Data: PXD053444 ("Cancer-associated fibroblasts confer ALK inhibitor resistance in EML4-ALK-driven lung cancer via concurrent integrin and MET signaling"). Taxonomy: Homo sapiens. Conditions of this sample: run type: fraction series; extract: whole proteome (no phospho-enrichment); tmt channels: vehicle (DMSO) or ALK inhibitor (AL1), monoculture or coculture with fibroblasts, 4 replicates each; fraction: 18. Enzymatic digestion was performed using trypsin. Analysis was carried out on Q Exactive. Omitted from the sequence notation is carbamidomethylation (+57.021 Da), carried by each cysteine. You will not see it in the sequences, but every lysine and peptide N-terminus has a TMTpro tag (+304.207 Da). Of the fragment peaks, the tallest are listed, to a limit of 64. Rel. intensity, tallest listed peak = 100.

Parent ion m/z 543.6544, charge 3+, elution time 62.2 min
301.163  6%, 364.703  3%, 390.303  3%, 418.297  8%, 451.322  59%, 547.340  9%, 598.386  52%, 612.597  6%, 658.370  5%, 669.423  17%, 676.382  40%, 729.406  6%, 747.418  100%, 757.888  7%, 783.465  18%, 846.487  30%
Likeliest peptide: IEEAVNAFK, very strong
Chemical formula: C62[13C]14H123N13[15N]4O21; Error: -1.0 ppm; Bonds covered: 8 of 8; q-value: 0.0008; From protein: Aspartyl/asparaginyl beta-hydroxylase (ASPH, Q12797); Location: 357-365; Neutral mass: 1627.941 Da; Order not shown by the fragments: none
Matched peaks: 451.322 y(1), 598.386 y(2), 669.423 y(3), 783.465 y(4), 418.297 b(1), 547.340 b(2), 676.382 b(3), 747.418 b(4), 846.487 b(5), 658.370 b(3)-H2O, 729.406 b(4)-H2O, 390.303 a(1)